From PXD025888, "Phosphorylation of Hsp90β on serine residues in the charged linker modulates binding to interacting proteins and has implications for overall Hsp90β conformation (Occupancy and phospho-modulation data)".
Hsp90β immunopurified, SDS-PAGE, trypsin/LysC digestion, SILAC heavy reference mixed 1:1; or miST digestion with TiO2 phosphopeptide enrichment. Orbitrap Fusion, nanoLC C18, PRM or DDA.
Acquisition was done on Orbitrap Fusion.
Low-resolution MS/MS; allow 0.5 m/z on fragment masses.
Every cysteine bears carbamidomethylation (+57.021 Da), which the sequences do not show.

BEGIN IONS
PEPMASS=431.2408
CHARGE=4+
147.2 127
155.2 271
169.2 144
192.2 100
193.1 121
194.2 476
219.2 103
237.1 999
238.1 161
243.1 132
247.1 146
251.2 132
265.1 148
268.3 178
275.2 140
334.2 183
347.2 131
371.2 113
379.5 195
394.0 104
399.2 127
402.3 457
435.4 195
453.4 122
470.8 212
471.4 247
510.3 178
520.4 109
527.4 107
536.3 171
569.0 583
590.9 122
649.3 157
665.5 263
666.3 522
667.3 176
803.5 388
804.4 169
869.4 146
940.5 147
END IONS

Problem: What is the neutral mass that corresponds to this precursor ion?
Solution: Neutral mass = 4 × (m/z − 1.00728) = 1720.934 Da.

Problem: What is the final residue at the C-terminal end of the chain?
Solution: Lysine [K].

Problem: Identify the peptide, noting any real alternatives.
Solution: GATYGK[Label:13C(6)15N(2)]PVHHGVNQLK[Label:13C(6)15N(2)]
Chance of being right: 99%
Lower-ranked matches: none close

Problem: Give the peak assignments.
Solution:
y10(2+): 569.0
y6: 666.3
y7(2+): 402.3
y7: 803.5
y1: 155.2
y12(2+): 665.5
y8(2+): 470.8
y2: 268.3
y4: 510.3
y6 isotope: 667.3
y7 isotope: 804.4
y8: 940.5
y2-NH3: 251.2

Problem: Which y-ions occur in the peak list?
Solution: y1, y2, y4, y6, y7, y8, y10 and y12.

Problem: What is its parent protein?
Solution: Large ribosomal subunit protein eL15 (RPL15, P61313), residues 78 to 93.

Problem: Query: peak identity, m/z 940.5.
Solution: m/z 940.5 represents y8, namely the last 8 residues (HHGVNQLK), charge 1+.